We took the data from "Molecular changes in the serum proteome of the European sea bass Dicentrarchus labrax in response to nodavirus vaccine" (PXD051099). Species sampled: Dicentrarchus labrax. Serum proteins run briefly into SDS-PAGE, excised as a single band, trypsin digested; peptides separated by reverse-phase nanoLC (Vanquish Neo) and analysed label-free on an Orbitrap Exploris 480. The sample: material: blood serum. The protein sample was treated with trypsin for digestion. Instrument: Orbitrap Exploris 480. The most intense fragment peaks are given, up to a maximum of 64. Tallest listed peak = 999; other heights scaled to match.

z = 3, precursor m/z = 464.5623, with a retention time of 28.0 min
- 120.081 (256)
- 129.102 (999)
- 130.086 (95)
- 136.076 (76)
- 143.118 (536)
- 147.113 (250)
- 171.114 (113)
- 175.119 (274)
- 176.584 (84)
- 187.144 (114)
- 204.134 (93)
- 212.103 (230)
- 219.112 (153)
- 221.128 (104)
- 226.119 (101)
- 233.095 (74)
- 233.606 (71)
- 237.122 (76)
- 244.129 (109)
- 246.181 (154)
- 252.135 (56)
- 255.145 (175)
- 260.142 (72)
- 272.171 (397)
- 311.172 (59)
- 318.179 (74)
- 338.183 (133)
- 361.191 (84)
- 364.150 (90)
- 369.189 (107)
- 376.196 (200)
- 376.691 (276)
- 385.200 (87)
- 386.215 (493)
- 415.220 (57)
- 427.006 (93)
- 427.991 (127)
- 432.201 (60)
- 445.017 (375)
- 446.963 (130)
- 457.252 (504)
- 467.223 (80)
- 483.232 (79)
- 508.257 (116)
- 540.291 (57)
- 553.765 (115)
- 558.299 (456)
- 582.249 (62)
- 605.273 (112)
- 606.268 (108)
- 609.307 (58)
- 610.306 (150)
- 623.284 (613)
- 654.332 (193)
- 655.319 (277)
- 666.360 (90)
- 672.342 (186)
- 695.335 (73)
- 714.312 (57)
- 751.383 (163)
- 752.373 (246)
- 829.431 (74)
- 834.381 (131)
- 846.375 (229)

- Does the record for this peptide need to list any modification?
  No modifications to list.

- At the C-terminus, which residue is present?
  R (arginine).

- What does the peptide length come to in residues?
  Residue count: 12.

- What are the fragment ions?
  175.119 -> y1 +R, 272.171 -> y2 +P, 386.215 -> y3 +N, 457.252 -> y4 +A, 558.299 -> y5 +T, 672.342 -> y6 +N, 385.200 -> y7(2+) +P, 260.142 -> b2 +KM, 361.191 -> b3 +T, 508.257 -> b4 +F, 623.284 -> b5 +D, 834.381 -> b7 +PN, 255.145 -> y2-NH3, 369.189 -> y3-NH3, 540.291 -> y5-H2O, 654.332 -> y6-H2O, 655.319 -> y6-NH3, 751.383 -> y7-H2O, 752.373 -> y7-NH3, 376.196 -> y7-H2O(2+), 376.691 -> y7-NH3(2+), 605.273 -> b5-H2O, 212.103 -> internal-PN, 233.095 -> internal-MT, 364.150 -> internal-TFD, 120.081 -> imm(F)

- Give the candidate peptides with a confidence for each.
  KMTFDPNTANPR
Match confidence: very strong